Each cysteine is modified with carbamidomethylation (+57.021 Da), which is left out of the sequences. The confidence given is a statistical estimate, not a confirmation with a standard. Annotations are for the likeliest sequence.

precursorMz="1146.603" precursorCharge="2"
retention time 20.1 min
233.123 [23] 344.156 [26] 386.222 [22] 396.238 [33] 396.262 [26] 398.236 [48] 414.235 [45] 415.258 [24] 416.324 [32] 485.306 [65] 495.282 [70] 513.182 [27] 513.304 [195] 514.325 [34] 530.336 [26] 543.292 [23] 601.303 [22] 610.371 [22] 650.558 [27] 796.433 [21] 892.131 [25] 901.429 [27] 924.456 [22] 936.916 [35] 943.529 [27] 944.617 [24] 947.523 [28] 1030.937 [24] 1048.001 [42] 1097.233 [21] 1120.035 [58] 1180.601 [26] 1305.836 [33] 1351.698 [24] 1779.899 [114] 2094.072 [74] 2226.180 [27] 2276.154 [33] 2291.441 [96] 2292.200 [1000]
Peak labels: 1779.899 (y14), 2094.072 (y17 +SQV), 414.235 (b4), 513.304 (b5 +V), 796.433 (b7 +PW), 485.306 (a5), 2292.200 (parent)
Hits:
* VVSQVPWFGIEQEYTLLQR	60%

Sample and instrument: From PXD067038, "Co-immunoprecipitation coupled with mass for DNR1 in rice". Taxonomy: Oryza sativa. Experimental condition: strain: Zhonghua 11; genotype: pAct::DNR1-Flag transgenic; treatment: anti-Flag co-immunoprecipitation of DNR1-Flag; extract: anti-Flag immunoprecipitate, gel band. Proteolysis was carried out with trypsin. Instrument = autoflex; fragmentation = CID.